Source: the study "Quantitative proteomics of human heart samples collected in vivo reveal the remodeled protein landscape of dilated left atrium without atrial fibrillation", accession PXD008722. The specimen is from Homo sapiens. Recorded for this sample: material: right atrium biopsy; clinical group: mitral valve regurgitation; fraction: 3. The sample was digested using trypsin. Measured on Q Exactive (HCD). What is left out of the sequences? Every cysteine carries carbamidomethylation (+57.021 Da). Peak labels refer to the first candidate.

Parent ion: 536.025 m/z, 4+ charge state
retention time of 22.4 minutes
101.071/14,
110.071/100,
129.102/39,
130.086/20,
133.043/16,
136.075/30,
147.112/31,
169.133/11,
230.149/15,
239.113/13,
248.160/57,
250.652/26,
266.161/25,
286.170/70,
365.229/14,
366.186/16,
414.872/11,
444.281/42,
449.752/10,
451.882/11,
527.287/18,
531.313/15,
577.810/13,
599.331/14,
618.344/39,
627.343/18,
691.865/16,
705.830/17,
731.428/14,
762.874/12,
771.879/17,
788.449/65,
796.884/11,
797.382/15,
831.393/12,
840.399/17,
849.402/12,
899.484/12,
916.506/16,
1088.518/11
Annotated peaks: 147.112 is y1+ +K, 248.160 is y2+ +T, 444.281 is y4+ +PV, 531.313 is y5+ +S, 618.344 is y6+ +S, 731.428 is y7+ +L, 788.449 is y8+ +G, 916.506 is y9+ +Q, 527.287 is y10++ +H, 577.810 is y11++ +T, 627.343 is y12++ +V, 691.865 is y13++ +E, 771.879 is y14++ +C, 266.161 is b2+ +HK, 365.229 is b3+ +V, 599.331 is b5+ +YA, 1088.518 is b9+, 451.882 is b11+++ +HQ, 705.830 is b12++ +G, 849.402 is b15++ +LSS, 129.102 is y1-H2O+, 130.086 is y1-NH3+, 230.149 is y2-H2O+, 899.484 is y9-NH3+, 449.752 is y9-H2O++, 762.874 is y14-H2O++, 796.884 is b14-H2O++, 797.382 is b14-NH3++, 840.399 is b15-H2O++, 239.113 is internal TH, 101.071 is imm(Q), 110.071 is imm(H), 133.043 is imm(C(cam)), 136.075 is imm(Y)
Proposed sequence: HKVYACEVTHQGLSSPVTK (0.99)
PTMs: only the fixed ones
Bonds covered: 15 of 18
Precursor neutral mass: 2140.071 Da